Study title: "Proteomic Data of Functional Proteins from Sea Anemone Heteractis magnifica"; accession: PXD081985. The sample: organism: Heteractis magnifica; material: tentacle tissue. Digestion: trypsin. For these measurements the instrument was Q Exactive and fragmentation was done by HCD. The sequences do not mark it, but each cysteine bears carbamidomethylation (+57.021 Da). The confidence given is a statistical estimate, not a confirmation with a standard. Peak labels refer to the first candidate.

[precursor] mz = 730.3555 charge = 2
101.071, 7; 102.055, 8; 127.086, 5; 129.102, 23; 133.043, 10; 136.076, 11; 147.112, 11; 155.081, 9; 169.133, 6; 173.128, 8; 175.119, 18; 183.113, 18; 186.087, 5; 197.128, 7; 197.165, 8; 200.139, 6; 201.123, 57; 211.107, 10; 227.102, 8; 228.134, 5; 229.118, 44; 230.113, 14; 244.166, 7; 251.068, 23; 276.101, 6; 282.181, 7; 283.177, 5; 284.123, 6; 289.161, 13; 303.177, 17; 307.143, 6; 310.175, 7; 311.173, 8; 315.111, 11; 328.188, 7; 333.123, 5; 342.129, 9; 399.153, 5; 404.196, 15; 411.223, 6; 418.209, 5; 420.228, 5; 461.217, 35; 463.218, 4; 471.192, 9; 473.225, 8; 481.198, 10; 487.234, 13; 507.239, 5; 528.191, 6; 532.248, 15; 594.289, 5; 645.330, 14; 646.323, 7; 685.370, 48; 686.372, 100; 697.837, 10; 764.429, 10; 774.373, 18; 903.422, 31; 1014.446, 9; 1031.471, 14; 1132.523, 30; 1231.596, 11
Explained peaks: immonium Q = 101.071 | a1 = 102.055 | y1 = 175.119 | a2 = 201.123 | b2-H2O = 211.107 | b2 = 229.118 | y2 = 289.161 | b3-H2O = 310.175 | b3 = 328.188 | b4-H2O = 411.223 | y3 = 418.209 | y8-H2O²⁺ = 507.239 | y4 = 532.248 | y5 = 645.330 | y6 = 774.373 | y7 = 903.422 | y8-NH3 = 1014.446 | y8 = 1031.471 | y9 = 1132.523 | y10 = 1231.596
First choice: EVVTQEEINENR
Estimated confidence: very high, 99%
Modified residues: none | Theoretical neutral mass: 1458.6951 Da | Precursor error: +1.0 ppm | Bonds covered: 10 of 11 | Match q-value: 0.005 | Order taken from the database: E1-V2